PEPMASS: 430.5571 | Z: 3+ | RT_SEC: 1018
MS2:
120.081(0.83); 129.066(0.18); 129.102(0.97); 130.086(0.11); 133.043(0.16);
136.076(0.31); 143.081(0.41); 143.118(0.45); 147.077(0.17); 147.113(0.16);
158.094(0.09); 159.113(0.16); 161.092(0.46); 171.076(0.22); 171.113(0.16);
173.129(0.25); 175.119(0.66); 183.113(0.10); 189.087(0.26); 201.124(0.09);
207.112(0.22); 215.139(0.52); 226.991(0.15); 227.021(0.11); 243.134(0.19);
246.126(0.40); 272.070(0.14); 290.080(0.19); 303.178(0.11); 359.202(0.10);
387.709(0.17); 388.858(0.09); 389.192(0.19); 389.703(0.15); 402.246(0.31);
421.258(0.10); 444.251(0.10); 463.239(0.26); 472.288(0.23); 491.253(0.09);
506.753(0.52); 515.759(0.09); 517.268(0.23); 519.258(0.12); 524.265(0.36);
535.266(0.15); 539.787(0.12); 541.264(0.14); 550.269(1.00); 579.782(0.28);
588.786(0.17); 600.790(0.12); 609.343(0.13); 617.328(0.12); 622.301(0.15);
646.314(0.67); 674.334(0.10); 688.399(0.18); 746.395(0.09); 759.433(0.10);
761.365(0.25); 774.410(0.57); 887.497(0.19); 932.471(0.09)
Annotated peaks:
133.043  imm(C(cam))
158.094  y1-NH3
175.119  y1
215.139  a2
243.134  b2
303.178  y2
387.709  y6^2+
402.246  y3
444.251  y7^2+
515.759  y8-NH3^2+
517.268  y4
524.265  y8^2+
579.782  y9-H2O^2+
588.786  y9^2+
646.314  y5
774.410  y6
887.497  y7
Proposed peptide: LEC(+57.02)LKEDVQR (very high, 99%)
Modified residues: carbamidomethylation on C3; Chemical formula: C53H92N16O19S; Theoretical neutral mass: 1288.6445 Da; Bond coverage: 9 of 9; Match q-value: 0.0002; Source protein: Cell division cycle 5-like protein (CDC5L, Q99459); Protein positions: 767-776; Taxon: Homo sapiens

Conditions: In terms of species, the sample is from Homo sapiens. Proteins were proteolysed with trypsin. Mass spectrometer: Orbitrap Exploris 480. Fragmentation method: HCD.